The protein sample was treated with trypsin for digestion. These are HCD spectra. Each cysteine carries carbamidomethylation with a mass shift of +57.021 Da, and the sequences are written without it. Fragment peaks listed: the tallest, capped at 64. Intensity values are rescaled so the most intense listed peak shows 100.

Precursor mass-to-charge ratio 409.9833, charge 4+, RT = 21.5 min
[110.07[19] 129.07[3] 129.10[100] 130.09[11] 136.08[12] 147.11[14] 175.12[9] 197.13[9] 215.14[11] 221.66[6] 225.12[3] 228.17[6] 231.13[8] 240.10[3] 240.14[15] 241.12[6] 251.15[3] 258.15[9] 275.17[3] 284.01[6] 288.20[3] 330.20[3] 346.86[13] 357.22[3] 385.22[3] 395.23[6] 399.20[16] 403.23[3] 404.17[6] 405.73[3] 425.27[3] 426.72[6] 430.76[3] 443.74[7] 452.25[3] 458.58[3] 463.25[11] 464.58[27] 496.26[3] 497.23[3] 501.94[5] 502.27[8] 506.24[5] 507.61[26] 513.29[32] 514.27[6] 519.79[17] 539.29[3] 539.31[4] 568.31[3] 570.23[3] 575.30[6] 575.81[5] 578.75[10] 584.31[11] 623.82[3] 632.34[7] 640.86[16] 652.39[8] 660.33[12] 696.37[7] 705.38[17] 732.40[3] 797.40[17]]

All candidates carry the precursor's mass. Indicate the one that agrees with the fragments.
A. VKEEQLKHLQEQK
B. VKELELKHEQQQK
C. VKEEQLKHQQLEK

The answer is B, VKELELKHEQQQK. The b and y ions that match come to 7 for A, 15 for B and 6 for C.

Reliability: confident
Assigned peaks:
- immonium H, 110.07
- y1-H2O+, 129.10
- y1-NH3+, 130.09
- y1+, 147.11
- b2+, 228.17
- y2-NH3+, 258.15
- y2+, 275.17
- y8+++, 346.86
- b3+, 357.22
- y3-H2O+, 385.22
- y6++, 399.20
- y3+, 403.23
- parent-NH3++++, 405.73
- y7++, 463.25
- y12+++, 513.29
- y4-NH3+, 514.27
- y8++, 519.79
- y9-H2O++, 575.30
- y9++, 584.31
- y10-NH3++, 632.34
- y10++, 640.86
- y5+, 660.33
- y11-H2O++, 696.37
- y11++, 705.38
- y6+, 797.40